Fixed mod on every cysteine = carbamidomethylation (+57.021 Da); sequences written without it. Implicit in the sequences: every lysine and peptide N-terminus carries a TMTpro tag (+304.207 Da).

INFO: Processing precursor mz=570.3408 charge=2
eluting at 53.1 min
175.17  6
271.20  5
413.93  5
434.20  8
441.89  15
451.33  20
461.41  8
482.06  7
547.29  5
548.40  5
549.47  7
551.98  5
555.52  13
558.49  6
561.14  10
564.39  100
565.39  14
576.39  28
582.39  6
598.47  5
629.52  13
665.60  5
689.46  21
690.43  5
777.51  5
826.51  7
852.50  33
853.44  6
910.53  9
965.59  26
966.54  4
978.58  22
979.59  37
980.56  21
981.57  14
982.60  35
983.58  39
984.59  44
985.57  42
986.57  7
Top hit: GVDLYLR
ID confidence: firm
Modifications: only the fixed ones; Formula: C46[13C]7H87N11[15N]2O14; Calculated mass: 1138.6671 Da; Share of listed intensity explained: 46%; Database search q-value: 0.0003; Protein's organism: Homo sapiens; Measured neutral mass: 1138.667 Da
Peak annotations:
175.17  6 = y1
271.20  5 = y2-NH3
413.93  5 = ?
434.20  8 = y3-NH3
441.89  15 = ?
451.33  20 = y3
461.41  8 = b2
482.06  7 = ?
547.29  5 = y4-NH3
548.40  5 = a3
549.47  7 = ?
551.98  5 = ?
555.52  13 = ?
558.49  6 = b3-H2O
561.14  10 = prec-H2O(2+)
564.39  100 = y4
565.39  14 = y4 isotope
576.39  28 = b3
582.39  6 = ?
598.47  5 = ?
629.52  13 = ?
665.60  5 = ?
689.46  21 = b4
690.43  5 = b4 isotope
777.51  5 = ?
826.51  7 = ?
852.50  33 = b5
853.44  6 = b5 isotope
910.53  9 = ?
965.59  26 = b6
966.54  4 = b6 isotope
978.58  22 = ?
979.59  37 = ?
980.56  21 = ?
981.57  14 = ?
982.60  35 = ?
983.58  39 = ?
984.59  44 = ?
985.57  42 = ?
986.57  7 = ?

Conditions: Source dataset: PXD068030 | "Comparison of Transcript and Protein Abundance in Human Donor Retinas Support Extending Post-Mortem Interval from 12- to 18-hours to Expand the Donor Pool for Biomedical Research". The material is from Homo sapiens. The study tested whether extending the post-mortem interval from 12 to 18 hours changes transcript and protein abundance in human donor retinas. Paired eyes from 7 donors were used: the right eye retina was preserved at 12 hours and the left eye at 18 hours. Proteins were measured by TMTpro 16-plex quantitative proteomics, with all samples in one multiplex split into high-pH fractions. Sample details: material: retina (macular punch inferior to fovea); mixed in multiplex: post-mortem interval 12 h and 18 h, 7 donors; fraction: high pH fraction 27% acetonitrile. The proteins had been digested by trypsin. Precursors were fragmented using CID; instrument: Orbitrap Eclipse. The fragment scans are low resolution (about ±0.5 m/z).